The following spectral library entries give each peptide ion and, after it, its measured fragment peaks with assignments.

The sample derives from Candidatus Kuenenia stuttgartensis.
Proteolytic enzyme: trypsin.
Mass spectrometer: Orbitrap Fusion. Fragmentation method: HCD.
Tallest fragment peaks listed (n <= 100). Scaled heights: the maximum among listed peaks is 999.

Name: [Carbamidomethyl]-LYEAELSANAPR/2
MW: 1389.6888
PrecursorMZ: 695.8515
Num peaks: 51
136.077 92 imm. Y
139.964 11
143.119 752 a(1)
159.253 10
160.044 13
173.470 22
175.120 16 y(1)
178.054 64
196.628 10
201.088 15 EA internal
210.027 35
212.023 10
233.166 11
255.147 41 y(2)-NH3
261.161 104
265.120 15 YE-CO internal
272.173 84 y(2)
289.156 58
293.115 43 YE internal
306.183 831 a(2)
312.120 11 EAE-H2O internal
324.077 15
330.132 17 EAE internal
334.178 232 b(2)
343.211 45 y(3)
364.152 29 YEA internal
418.199 44
435.227 13 a(3)
457.255 53 y(4)
463.221 251 b(3)
489.237 31
493.195 13 YEAE internal
528.292 113 y(5)
534.259 104 b(4)
615.324 384 y(6)
618.280 20
635.306 14 a(5)
663.302 91 b(5)
711.381 10 y(7)-NH3
728.409 367 y(7)
776.386 15 b(6)
839.441 27 y(8)-H2O
857.453 360 y(8)
910.481 17 y(9)-H2O
911.463 15 y(9)-NH3
928.490 647 y(9)
1039.523 113 y(10)-H2O
1057.533 999 y(10)
1202.586 11 y(11)-H2O
1220.597 379 y(11)
1230.581 11
Confidence in the match: highly likely